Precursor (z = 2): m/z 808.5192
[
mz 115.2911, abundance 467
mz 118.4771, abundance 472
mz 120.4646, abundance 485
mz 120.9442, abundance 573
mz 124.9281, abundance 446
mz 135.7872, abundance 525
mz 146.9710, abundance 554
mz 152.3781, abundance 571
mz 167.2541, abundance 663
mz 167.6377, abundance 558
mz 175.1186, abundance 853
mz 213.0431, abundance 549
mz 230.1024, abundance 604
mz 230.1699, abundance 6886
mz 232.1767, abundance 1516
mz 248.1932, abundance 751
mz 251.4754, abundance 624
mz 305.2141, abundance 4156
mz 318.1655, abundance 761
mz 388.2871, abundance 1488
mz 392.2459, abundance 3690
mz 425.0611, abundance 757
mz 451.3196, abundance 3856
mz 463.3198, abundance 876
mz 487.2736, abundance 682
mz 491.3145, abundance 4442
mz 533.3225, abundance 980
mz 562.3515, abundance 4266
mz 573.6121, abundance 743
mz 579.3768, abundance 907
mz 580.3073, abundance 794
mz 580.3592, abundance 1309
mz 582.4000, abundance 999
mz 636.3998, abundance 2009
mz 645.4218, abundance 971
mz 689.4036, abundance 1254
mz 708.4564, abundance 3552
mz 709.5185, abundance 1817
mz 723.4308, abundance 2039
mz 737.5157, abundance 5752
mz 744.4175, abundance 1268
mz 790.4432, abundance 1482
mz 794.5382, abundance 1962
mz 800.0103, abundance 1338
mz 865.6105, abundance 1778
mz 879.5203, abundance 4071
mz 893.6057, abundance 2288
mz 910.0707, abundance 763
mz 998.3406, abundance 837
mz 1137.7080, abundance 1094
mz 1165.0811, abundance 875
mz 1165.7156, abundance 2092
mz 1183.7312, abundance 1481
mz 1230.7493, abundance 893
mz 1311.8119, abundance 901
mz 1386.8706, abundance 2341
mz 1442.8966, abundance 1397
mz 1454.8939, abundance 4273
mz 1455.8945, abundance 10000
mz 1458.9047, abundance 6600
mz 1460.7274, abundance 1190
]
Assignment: [TMTpro]-K[TMTpro]GVSGQK[TMTpro] (secure, 99%)
Modifications: a TMTpro tag on the N-terminus, a TMTpro tag on K1 and a TMTpro tag on K7 | Elemental formula: C53[13C]21H129N13[15N]6O19 | Theoretical neutral mass: 1615.0239 Da | Precursor error: -0.0 ppm | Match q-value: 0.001 | Precursor neutral mass: 1615.024 Da
Ion assignments:
intact tag: 305.2141
y1: 451.3196
y2-NH3: 562.3515
y2: 579.3768
y3: 636.3998
a1: 709.5185
y4: 723.4308
b1: 737.5157
b2: 794.5382
p-NH3++: 800.0103
a3: 865.6105
y6: 879.5203
b3: 893.6057
b6: 1165.7156

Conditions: The sample is from Mus musculus. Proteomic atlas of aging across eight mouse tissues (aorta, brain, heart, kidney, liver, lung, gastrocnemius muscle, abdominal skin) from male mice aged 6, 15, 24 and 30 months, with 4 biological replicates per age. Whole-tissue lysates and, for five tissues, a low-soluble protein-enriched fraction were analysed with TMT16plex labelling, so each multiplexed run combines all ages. Proteins were cut into peptides with trypsin. What were the spectra measured on? Orbitrap Fusion Lumos.